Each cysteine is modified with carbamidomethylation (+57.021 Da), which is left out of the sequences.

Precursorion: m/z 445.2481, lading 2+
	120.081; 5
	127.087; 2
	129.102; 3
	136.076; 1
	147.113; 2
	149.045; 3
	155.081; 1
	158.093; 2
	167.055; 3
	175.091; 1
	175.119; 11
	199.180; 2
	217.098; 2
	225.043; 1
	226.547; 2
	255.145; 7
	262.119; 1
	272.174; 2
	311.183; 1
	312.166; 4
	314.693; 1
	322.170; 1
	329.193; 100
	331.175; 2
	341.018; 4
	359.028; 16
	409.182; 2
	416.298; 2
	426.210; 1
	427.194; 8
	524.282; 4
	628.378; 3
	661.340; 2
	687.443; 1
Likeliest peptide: no reliable match

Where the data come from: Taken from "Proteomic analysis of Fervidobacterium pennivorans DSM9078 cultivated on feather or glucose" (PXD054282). Organism of origin: Fervidobacterium pennivorans DSM 9078. Sample details: strain: DSM 9078; genome: CP003260. The peptides result from digestion with trypsin. Tandem mass spectra were obtained on Orbitrap Exploris 480.